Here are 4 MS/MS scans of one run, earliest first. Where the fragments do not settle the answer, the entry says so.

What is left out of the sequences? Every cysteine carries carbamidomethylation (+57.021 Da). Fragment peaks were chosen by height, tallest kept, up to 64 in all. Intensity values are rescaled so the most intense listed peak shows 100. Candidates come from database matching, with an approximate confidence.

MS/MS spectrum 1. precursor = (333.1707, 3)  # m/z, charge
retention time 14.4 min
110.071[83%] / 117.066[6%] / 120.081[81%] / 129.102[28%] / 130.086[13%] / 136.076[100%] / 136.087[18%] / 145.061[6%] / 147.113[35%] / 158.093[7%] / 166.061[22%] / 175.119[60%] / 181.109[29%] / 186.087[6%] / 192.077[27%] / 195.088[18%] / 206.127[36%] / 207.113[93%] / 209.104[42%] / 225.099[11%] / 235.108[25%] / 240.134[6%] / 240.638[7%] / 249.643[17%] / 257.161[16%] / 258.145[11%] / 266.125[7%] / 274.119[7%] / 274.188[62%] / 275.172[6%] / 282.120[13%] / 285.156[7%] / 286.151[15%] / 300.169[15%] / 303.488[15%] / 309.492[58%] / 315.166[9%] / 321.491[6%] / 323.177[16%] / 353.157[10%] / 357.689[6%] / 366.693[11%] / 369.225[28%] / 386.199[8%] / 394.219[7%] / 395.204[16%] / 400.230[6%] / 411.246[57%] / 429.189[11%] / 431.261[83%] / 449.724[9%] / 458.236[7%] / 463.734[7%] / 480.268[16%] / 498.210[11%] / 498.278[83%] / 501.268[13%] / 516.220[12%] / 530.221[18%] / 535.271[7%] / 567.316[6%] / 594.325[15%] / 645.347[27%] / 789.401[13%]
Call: AHGSFSHVR
Chance of being right: 99%
Ions assigned: int. SF-28 at 207.113, y4 at 498.278, Imm-H at 110.071, Imm-F at 120.081, y2 at 274.188, y1 at 175.119, y8^3 at 309.492, y3 at 411.246, b2 at 209.104, y3^2 at 206.127, a2 at 181.109, y5 at 645.347, int. SF at 235.108, int. HG at 195.088, y4^2 at 249.643, y4-18 at 480.268, y7^2 at 395.204, y2-17 at 257.161, y5^2 at 323.177, y7 at 789.401, int. HGS at 282.120, y6^2 at 366.693, int. SH at 225.099, int. HGSF at 429.189, b4 at 353.157, y7-18^2 at 386.199, y4-18^2 at 240.638, y1-17 at 158.093, b3 at 266.125, y3-17 at 394.219, y8^2 at 463.734, y6-18^2 at 357.689, int. GS at 145.061, int. GS-28 at 117.066

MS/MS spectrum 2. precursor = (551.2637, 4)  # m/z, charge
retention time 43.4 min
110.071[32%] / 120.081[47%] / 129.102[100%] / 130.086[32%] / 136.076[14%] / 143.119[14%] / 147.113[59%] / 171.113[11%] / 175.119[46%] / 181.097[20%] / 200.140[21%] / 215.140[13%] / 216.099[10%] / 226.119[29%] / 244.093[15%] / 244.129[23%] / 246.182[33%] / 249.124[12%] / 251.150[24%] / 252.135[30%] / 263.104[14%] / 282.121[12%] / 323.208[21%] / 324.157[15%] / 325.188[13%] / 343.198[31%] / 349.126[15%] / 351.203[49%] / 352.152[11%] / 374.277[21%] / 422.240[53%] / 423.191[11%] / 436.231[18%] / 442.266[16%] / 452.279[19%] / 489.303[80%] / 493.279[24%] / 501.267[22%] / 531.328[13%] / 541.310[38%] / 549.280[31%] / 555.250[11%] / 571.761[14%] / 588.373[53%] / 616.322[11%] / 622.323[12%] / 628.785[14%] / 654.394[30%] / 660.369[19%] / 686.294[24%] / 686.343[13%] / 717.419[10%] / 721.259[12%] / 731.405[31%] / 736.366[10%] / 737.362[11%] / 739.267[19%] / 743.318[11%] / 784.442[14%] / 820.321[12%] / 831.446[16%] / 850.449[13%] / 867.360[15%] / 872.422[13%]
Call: N[+0.9840]NHQEDKIEFDNEVDKVK
Chance of being right: 60%
Could also be: NN[+0.9840]HQEDKIEFDNEVDKVK (20%); NNHQ[+0.9840]EDKIEFDNEVDKVK (15%)
Ions assigned, taking the likeliest candidate: y1-18 at 129.102, y4 at 489.303, y1 at 147.113, y5 at 588.373, Imm-F at 120.081, y2 at 246.182, Imm-H at 110.071, y1-17 at 130.086, int. VDK at 343.198, b11^2 at 686.294, y3 at 374.277, b6 at 739.267, int. VDKV at 442.266, b7 at 867.360, b3-18 at 349.126, b10^2 at 628.785, b6-18 at 721.259, b12^2 at 743.318, b9^2 at 555.250, y6 at 717.419

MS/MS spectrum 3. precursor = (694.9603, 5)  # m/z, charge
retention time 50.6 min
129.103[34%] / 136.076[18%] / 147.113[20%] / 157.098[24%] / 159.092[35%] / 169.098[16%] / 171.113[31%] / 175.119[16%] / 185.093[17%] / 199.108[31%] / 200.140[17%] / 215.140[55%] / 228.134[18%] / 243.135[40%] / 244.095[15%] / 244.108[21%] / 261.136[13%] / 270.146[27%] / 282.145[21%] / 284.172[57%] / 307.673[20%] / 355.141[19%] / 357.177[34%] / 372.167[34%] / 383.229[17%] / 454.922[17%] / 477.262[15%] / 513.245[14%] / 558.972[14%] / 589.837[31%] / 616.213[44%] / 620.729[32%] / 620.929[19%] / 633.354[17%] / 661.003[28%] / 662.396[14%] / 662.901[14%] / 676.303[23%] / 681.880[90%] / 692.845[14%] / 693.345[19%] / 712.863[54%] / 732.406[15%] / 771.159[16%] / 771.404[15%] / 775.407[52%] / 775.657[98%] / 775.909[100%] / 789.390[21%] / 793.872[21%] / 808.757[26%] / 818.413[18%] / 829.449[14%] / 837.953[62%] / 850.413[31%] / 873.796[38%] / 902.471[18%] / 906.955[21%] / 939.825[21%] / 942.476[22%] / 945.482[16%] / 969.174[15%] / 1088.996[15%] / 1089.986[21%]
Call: WGQPPSPTPVPRPPDADPNTPSPKPLEGRPER picked at isotope +1
Chance of being right: 90%
Ions assigned: y12^2 at 681.880, y15^2 at 837.953, y24^3 at 873.796, Imm-W at 159.092, b3 at 372.167, y10^2 at 589.837, y26^3 at 939.825, b2 at 244.108, int. PPS at 282.145, y5^2 at 307.673, b3-17 at 355.141, y12^3 at 454.922, y11^2 at 633.354, y1 at 175.119, y13^2 at 732.406, y8^2 at 477.262, y15^3 at 558.972

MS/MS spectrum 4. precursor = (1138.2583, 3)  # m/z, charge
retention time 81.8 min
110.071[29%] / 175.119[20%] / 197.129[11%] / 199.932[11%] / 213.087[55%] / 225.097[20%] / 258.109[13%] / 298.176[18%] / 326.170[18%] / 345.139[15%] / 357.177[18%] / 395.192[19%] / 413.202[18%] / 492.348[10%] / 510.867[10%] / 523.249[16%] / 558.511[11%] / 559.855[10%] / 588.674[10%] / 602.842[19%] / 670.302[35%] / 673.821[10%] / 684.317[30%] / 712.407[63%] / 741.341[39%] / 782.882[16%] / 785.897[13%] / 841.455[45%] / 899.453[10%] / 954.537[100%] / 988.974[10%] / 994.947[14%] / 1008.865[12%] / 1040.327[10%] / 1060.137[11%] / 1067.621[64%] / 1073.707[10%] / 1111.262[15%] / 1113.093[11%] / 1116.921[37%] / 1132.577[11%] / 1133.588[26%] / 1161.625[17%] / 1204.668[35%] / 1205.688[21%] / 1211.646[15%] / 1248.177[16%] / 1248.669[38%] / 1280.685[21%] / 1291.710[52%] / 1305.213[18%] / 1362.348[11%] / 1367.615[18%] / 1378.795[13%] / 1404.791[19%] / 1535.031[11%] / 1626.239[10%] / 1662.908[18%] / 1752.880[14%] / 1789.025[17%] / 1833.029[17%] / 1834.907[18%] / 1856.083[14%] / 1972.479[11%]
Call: [+42.0106]-EGISQEALHTQMLTAVQEISHLIEPLANAAR
Chance of being right: 90%
Ions assigned: y9 at 954.537, y10 at 1067.621, y7 at 712.407, y12 at 1291.710, y8 at 841.455, y11 at 1204.668, b12^2 at 684.317, Imm-H at 110.071, y1 at 175.119, y11^2 at 602.842, y13 at 1404.791, b12 at 1367.615, int. VQE at 357.177, int. SQE at 345.139, p-17^3 at 1132.577

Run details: Derived from Homo sapiens. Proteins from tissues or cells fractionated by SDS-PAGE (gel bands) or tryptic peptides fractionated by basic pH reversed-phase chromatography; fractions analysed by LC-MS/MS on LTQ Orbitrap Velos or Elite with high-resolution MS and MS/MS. Sample details: clinical group: histologically normal; time: adult; material: natural killer cells; extract: SDS-PAGE gel protein fractionation; method: gel fractionation, LTQ Orbitrap Elite; fraction: 04. Proteins were cut into peptides with trypsin. For these spectra the fragmentation method was HCD.